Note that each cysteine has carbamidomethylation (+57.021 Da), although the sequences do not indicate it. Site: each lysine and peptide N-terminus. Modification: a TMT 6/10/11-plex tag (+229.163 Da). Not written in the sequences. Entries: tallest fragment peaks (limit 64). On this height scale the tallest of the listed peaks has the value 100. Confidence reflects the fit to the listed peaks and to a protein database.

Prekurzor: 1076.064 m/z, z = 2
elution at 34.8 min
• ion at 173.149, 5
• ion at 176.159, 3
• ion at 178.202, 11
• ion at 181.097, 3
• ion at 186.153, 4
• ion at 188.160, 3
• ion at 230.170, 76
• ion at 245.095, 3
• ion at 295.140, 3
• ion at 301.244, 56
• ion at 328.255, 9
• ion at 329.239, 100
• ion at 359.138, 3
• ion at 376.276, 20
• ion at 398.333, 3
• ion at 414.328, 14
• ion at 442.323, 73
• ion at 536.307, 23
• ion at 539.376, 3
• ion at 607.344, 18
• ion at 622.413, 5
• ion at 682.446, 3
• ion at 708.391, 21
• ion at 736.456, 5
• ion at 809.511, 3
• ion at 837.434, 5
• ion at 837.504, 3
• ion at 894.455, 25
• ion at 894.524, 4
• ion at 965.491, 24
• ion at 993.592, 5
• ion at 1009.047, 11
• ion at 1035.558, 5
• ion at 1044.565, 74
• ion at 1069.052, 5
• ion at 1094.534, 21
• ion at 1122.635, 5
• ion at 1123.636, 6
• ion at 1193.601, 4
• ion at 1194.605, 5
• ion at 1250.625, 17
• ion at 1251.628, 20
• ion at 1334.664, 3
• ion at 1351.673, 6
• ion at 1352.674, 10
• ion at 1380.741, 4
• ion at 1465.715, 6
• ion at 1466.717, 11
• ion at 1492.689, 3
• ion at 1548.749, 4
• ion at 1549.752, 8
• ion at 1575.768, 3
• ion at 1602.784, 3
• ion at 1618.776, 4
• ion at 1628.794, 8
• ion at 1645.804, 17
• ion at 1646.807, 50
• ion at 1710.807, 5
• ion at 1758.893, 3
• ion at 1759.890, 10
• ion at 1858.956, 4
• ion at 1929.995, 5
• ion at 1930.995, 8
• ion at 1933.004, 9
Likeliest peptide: VLPM[Oxidation]NTGVEAGETACK (confidence 0.99)
Matched intensity: 67% | Cleavages seen: 15 of 15 | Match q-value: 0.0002 | Measured neutral mass: 2150.113 Da | Order taken from the database: none
Interpreted peaks: cleaved tag 230.170 | PM[Oxidation] internal 245.095 | a1 301.244 | b1 329.239 | PM[Oxidation]N internal 359.138 | y1 376.276 | a2 414.328 | b2 442.323 | y2 536.307 | b3 539.376 | y3 607.344 | b4-CH4SO 622.413 | y4 708.391 | b5-CH4SO 736.456 | y5 837.434 | b6-CH4SO 837.504 | y6 894.455 | b7-CH4SO 894.524 | y7 965.491 | b8-CH4SO 993.592 | y8 1094.534 | b9-CH4SO 1122.635 | b9-CH4SO M+1 1123.636 | y9 1193.601 | y9 M+1 1194.605 | y10 1250.625 | y10 M+1 1251.628 | y11 1351.673 | y12 1465.715 | y13-CH4SO 1548.749 | y14-CH4SO 1645.804 | y15-CH4SO 1758.893

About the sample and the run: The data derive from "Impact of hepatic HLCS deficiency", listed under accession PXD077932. organism=Mus musculus. Sample conditions: run type: fraction series; material: liver; genotype: Hlcs floxed; time: 24 h fasted; tmt mix: eGFP-injected control and iCre-injected Hlcs liver knockout; fraction: 2. The digest was prepared with trypsin. Run on Orbitrap Fusion Lumos, fragmented with HCD.